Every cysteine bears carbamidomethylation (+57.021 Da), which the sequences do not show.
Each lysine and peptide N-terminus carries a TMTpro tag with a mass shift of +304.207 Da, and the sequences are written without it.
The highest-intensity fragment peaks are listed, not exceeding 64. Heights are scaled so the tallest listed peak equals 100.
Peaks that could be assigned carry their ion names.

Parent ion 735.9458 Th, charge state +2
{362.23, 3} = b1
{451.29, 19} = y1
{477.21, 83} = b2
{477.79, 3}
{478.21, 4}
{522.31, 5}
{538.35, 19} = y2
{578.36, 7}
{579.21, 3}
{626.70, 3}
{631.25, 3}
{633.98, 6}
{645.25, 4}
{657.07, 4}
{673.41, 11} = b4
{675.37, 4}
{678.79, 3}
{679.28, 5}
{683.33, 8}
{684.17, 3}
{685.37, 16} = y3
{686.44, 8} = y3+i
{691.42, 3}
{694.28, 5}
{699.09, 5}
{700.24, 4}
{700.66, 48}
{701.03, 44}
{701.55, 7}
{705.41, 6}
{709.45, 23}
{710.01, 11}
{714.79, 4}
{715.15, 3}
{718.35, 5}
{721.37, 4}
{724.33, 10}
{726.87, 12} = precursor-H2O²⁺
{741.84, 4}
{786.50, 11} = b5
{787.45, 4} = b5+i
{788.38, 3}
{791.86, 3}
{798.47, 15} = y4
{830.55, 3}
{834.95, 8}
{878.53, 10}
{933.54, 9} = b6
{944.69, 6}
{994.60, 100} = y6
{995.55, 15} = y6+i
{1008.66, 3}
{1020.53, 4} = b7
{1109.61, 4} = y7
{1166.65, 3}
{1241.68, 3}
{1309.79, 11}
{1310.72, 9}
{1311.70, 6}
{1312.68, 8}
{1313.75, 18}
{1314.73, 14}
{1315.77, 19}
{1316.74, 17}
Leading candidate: GDPVLFSK [99%]
Mods: only the fixed ones
Calculated mass: 1469.8739 Da
Intensity explained: 46%
Protein: Probable acetyl-CoA acetyltransferase (KY5_5517, A0A291QGG5)

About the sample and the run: Sample: Streptomyces formicae. Recorded for this sample: material: whole-cell biomass; medium: SFM agar; time: 5 days growth. Protein cleavage by trypsin. Fragmentation was carried out by CID, with Orbitrap Eclipse as the instrument. Expect fragment mass errors of up to 0.5 m/z.